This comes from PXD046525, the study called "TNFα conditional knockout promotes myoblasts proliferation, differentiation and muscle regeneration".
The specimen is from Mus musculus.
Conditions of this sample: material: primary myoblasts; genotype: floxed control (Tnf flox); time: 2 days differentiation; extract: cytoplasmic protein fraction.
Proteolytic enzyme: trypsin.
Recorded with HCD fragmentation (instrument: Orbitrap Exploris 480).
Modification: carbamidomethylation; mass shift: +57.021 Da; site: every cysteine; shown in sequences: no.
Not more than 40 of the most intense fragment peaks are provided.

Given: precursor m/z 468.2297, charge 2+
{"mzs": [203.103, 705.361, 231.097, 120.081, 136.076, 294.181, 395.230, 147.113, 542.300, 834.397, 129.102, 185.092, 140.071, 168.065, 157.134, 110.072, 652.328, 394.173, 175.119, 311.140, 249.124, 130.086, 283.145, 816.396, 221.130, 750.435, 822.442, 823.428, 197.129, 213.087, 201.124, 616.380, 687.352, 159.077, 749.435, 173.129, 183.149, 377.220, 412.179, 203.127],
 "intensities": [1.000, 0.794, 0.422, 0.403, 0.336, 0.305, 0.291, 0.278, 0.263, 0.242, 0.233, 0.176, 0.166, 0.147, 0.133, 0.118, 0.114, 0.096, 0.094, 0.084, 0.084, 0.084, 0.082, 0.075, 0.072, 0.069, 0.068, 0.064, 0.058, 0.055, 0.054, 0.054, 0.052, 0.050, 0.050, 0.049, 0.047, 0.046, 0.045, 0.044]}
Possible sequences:
* TEYFTFK | 0.99
PTMs: none | Molecular formula: C46H62N8O13 | Monoisotopic mass: 934.4436 Da | Backbone bonds with an ion: 6 of 6 | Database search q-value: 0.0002 | Measured neutral mass: 934.445 Da | Specificity: one end was not made by the enzyme | Residues the ladder does not order: none
Assignments:
* 203.103 = a(2)
* 705.361 = y(5)
* 231.097 = b(2)
* 120.081 = immonium F
* 136.076 = immonium Y
* 294.181 = y(2)
* 395.230 = y(3)
* 147.113 = y(1)
* 542.300 = y(4)
* 834.397 = y(6)
* 129.102 = y(1)-H2O
* 311.140 = int YF
* 249.124 = int FT
* 130.086 = y(1)-NH3
* 283.145 = int YF-CO
* 816.396 = y(6)-H2O
* 221.130 = int FT-CO
* 213.087 = b(2)-H2O
* 687.352 = y(5)-H2O
* 377.220 = y(3)-H2O